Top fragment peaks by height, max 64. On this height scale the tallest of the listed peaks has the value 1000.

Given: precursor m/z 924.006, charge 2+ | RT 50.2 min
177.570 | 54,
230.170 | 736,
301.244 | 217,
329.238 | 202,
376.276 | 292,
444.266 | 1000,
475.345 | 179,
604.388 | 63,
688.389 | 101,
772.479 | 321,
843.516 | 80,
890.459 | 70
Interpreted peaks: 444.266 b2; 230.170 tag ion; 772.479 y5; 376.276 y1; 301.244 a1; 329.238 b1; 475.345 y2; 688.389 b4; 843.516 y6; 890.459 b6; 604.388 y3
Possible peptides: {"[TMT6plex]-VDPFMANAPAEVK[TMT6plex]": "99%"}
PTMs: a TMT 6/10/11-plex tag on the N-terminus and a TMT 6/10/11-plex tag on K13; Formula: C78[13C]8H137N17[15N]2O23S; Theoretical neutral mass: 1846.0065 Da; Matched intensity: 98%; Bonds covered: 9 of 12; Protein: Translationally-controlled tumor protein homolog (tpt1, Q9DGK4); Protein positions: 110-122; Taxon: Danio rerio; Neutral mass: 1845.997 Da

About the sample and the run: The biological material was derived from Danio rerio. Experimental condition: material: testis; time: 21 days exposure. The peptides come from proteins digested with trypsin. These spectra were measured on Q Exactive.